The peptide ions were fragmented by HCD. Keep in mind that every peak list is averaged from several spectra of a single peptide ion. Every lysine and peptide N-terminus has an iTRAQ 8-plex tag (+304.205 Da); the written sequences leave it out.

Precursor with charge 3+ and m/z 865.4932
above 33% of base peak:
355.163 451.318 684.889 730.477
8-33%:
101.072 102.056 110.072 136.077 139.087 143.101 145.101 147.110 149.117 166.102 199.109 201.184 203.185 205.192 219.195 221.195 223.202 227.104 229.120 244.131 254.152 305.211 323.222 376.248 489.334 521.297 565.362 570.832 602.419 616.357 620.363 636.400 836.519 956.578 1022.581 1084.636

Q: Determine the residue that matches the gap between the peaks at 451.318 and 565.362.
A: It works out to 114.044, which fits asparagine (N) (residue mass 114.043).

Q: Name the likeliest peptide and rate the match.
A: AILQPEQFVEIGESLANK
Est. probability: 99%

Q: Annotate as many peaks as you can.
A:
| m/z | ion |
|---|---|
| 101.072 | immonium Q |
| 102.056 | immonium E |
| 199.109 | int(PE-CO) |
| 227.104 | int(PE) |
| 229.120 | int(VE) |
| 305.211 | whole tag |
| 355.163 | int(QPE) |
| 376.248 | b1 |
| 451.318 | y1 |
| 489.334 | b2 |
| 565.362 | y2 |
| 602.419 | b3 |
| 636.400 | y3 |
| 730.477 | b4 |
| 836.519 | y5 |
| 956.578 | b6 |
| 1022.581 | y7 |
| 1084.636 | b7 |

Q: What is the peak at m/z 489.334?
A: The ion observed at m/z 489.334 is b2. It represents the first 2 residues (AI), charge 1+.

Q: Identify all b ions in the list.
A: b1, b2, b3, b4, b6 and b7.